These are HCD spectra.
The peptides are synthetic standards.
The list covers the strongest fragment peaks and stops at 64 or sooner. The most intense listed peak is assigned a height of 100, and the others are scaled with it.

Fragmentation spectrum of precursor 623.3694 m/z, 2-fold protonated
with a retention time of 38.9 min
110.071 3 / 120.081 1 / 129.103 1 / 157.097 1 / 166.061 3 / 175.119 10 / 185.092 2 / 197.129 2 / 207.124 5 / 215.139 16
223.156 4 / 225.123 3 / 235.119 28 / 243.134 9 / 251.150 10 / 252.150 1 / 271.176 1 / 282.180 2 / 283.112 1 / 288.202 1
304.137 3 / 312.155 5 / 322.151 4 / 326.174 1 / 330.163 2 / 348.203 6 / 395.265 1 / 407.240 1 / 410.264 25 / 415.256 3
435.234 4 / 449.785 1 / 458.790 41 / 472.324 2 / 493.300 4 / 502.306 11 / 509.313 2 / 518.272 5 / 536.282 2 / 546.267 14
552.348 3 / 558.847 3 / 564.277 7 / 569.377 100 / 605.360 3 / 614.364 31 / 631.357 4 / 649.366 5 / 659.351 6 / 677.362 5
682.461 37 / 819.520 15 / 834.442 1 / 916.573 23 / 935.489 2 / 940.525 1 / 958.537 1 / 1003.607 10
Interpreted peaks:
110.071 imm(H)
157.097 internal SP-CO
175.119 y1
185.092 internal SP
207.124 internal PH-CO
215.139 a2
223.156 internal HL-CO
225.123 b2-H2O
235.119 internal PH
243.134 b2
251.150 internal HL
271.176 y2-NH3
282.180 internal LPA
288.202 y2
312.155 b3-H2O
322.151 internal SPH
330.163 b3
348.203 internal PHL
395.265 internal LPAL
410.264 y7²⁺
435.234 internal LSPH
458.790 y8²⁺
472.324 y4
493.300 y9-H2O²⁺
502.306 y9²⁺
536.282 a5
546.267 b5-H2O
552.348 y5-NH3
558.847 y10²⁺
564.277 b5
569.377 y5
614.364 p-H2O²⁺
649.366 a6
659.351 b6-H2O
677.362 b6
682.461 y6
819.520 y7
916.573 y8
940.525 b9-H2O
958.537 b9
1003.607 y9
Assignment: ELSPHLPALIR
Confidence: secure, 99%
Competing matches: n/a
Formula: C57H96N16O15
Theoretical neutral mass: 1244.7241 Da
Matched intensity: 93%
Stretches of unproven order: A8-L9